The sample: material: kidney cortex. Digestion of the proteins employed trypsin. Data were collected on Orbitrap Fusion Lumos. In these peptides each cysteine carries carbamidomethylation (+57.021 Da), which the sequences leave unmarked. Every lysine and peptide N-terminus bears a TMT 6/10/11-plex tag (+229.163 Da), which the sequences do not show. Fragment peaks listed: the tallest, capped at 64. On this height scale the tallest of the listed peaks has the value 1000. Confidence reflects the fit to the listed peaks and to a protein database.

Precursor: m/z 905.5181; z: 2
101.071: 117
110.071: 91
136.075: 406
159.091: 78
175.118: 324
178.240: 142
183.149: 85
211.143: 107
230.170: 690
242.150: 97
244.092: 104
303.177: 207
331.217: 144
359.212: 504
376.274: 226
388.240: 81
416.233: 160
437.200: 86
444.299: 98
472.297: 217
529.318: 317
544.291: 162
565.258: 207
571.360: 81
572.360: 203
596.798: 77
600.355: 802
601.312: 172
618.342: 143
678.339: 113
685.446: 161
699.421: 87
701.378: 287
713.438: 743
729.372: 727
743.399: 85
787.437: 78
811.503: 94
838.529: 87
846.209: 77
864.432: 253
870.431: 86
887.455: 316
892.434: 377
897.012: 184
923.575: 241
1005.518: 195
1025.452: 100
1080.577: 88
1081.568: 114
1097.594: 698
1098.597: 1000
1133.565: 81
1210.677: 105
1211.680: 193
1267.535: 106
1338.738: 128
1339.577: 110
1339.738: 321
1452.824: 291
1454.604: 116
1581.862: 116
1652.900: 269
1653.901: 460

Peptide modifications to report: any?
No, none to report.

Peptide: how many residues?
Number of residues: 15.

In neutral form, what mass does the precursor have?
1809.022 Da, obtained as 2 × (m/z − 1.00728).

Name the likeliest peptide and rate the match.
ELGALPLPLSASEQR
Conf.: 99%

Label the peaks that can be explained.
175.12 y1; 303.18 y2; 887.46 y8; 1097.59 y10; 1210.68 y11; 1338.74 y13; 359.21 b1; 472.30 b2; 529.32 b3; 600.36 b4; 713.44 b5; 923.58 b7; 870.43 y8-NH3; 1080.58 y10-NH3; 331.22 a1; 444.30 a2; 572.36 a4; 685.45 a5; 242.15 LGA internal; 101.07 imm Q; 230.17 whole tag; 1081.57 y10-NH3 iso1